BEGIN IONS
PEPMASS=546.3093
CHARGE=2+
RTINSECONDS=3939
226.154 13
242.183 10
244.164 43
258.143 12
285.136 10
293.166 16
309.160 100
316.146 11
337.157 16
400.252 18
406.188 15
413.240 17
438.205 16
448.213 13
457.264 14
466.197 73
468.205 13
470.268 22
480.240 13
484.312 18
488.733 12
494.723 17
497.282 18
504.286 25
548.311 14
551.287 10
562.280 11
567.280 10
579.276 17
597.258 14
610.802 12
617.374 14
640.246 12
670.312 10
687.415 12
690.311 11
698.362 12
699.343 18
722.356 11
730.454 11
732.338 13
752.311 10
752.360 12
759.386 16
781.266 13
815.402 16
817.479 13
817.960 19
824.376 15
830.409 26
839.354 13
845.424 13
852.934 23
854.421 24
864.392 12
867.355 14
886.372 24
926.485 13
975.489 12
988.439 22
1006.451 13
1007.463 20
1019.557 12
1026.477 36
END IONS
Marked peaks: [(244.164, "y2 +PK"), (400.252, "y4 +GV"), (337.157, "b2 +(+26.02)-FY"), (466.197, "b3 +E"), (579.276, "b4 +I"), (226.154, "y2-H2O"), (309.160, "a2"), (438.205, "a3"), (551.287, "a4"), (413.240, "internal EILG")]
ID: (+26.02)-FYEILGVPK (fairly high)
Explained intensity: 28%
Backbone bonds with an ion: 5 of 8
Measured neutral mass: 1090.604 Da

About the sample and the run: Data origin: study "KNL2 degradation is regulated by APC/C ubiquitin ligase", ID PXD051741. The sample comes from Arabidopsis thaliana. Experimental condition: extract: IgG bead affinity purification, in-gel tryptic digest. The digest was prepared with trypsin. The data come from maXis.